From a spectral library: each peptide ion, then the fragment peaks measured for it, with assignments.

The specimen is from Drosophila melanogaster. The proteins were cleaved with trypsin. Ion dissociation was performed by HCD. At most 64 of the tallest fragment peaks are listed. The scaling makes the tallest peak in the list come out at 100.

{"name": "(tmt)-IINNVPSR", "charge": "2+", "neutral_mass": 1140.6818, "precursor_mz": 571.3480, "ms2": [[110.072, 23], [112.087, 12, "imm R-NH3"], [113.071, 3], [115.087, 6], [116.071, 8], [136.076, 8], [157.098, 5, "internal PS-CO"], [157.109, 4, "y_1-H2O"], [158.093, 13, "y_1-NH3"], [159.092, 6], [173.150, 7], [175.119, 55, "y_1"], [176.160, 4], [185.092, 13, "internal PS"], [186.124, 3], [186.153, 6], [188.160, 7], [202.119, 8], [212.067, 3], [228.135, 12, "internal IN"], [229.094, 13, "internal NN"], [230.170, 100, "intact tag"], [245.125, 15, "y_2-NH3"], [262.661, 3], [299.172, 7], [315.260, 31, "a_1"], [320.175, 3], [324.168, 7], [325.152, 3], [328.162, 6, "internal NNV"], [341.194, 4, "y_3-H2O"], [342.178, 70, "y_3-NH3"], [343.255, 49, "b_1"], [344.214, 4], [359.204, 31, "y_3"], [396.225, 3], [413.252, 5], [415.250, 4], [441.246, 8, "y_4-NH3"], [456.339, 24, "b_2"], [458.272, 8, "y_4"], [542.388, 4, "a_3"], [552.311, 3], [555.290, 7, "y_5-NH3"], [562.344, 7, "parent-H2O²⁺"], [562.837, 6, "parent-NH3²⁺"], [639.405, 3], [656.430, 28, "a_4"], [667.400, 3, "b_4-NH3"], [669.333, 5, "y_6-NH3"], [684.426, 93, "b_4"], [686.358, 18, "y_6"], [738.474, 3], [755.499, 20, "a_5"], [781.434, 3, "y_7-H2O"], [782.418, 4, "y_7-NH3"], [783.494, 24, "b_5"], [799.443, 41, "y_7"], [912.528, 16], [966.542, 7], [969.551, 9], [983.565, 41], [986.575, 39], [987.573, 66]]}
Estimated probability: 98%

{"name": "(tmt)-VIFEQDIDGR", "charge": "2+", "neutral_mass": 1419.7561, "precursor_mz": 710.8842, "ms2": [[100.051, 4], [102.055, 3, "imm E"], [106.126, 5], [112.087, 4, "imm R-NH3"], [115.087, 8], [116.071, 9], [120.081, 13, "imm F"], [120.748, 3], [136.076, 3], [138.614, 5], [143.118, 3], [158.093, 19, "y_1-NH3"], [172.108, 7], [173.092, 5], [175.119, 17, "y_1"], [176.160, 4], [183.149, 3], [185.165, 4], [186.153, 3], [188.160, 7], [191.122, 3], [198.087, 4], [199.071, 3], [201.124, 7, "internal DI-CO"], [213.160, 3], [215.114, 13, "y_2-NH3"], [216.098, 4, "internal QD-CO"], [229.118, 6, "internal DI"], [229.167, 3], [230.170, 81, "intact tag"], [230.177, 8], [232.140, 100, "y_2"], [233.165, 10, "internal IF-CO"], [235.108, 3], [240.098, 9, "internal EQ-H2O"], [244.093, 9, "internal QD"], [249.123, 5, "internal FE-CO"], [258.109, 3, "internal EQ"], [261.160, 5, "internal IF"], [277.118, 6, "internal FE"], [301.243, 32, "a_1"], [312.130, 3], [329.238, 37, "b_1"], [330.141, 6, "y_3-NH3"], [347.167, 5, "y_3"], [355.125, 7], [376.276, 6], [414.328, 5, "a_2"], [442.322, 24, "b_2"], [460.252, 10, "y_4"], [473.331, 3], [520.204, 7, "internal FEQD"], [561.397, 5, "a_3"], [589.392, 12, "b_3"], [645.351, 3], [690.438, 3, "a_4"], [703.339, 3, "y_6"], [718.435, 8, "b_4"], [829.753, 3], [893.023, 3], [961.518, 6, "b_6"], [1262.635, 3], [1263.633, 5], [1417.870, 3]]}
Estimated probability: 99%